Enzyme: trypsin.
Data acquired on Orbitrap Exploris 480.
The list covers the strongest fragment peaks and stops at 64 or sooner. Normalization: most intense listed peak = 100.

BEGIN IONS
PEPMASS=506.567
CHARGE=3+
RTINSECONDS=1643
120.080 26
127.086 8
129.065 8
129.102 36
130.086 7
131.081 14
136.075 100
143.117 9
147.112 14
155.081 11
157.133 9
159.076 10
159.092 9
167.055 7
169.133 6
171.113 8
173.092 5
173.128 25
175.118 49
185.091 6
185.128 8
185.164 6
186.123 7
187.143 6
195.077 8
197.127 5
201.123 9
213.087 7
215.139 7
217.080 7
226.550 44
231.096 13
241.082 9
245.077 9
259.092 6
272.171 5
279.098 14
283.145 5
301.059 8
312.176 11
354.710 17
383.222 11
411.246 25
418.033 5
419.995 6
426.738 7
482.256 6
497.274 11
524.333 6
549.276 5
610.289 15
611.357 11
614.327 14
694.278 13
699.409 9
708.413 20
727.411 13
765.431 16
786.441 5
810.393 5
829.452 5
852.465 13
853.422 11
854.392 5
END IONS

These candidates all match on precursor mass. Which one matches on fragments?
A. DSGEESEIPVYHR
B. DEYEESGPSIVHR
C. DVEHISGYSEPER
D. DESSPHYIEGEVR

Selected: B, DEYEESGPSIVHR. b and y ions matched to peaks: 2 for A, 12 for B, 1 for C and 2 for D.

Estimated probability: 99%
Peaks accounted for:
imm(Y)	136.075
y1	175.118
a2	217.080
b2	245.077
y2	312.176
y6²⁺	354.710
y7²⁺	383.222
y3	411.246
y8²⁺	426.738
y9-H2O²⁺	482.256
y4	524.333
y5	611.357
y6	708.413
y7	765.431
y8	852.465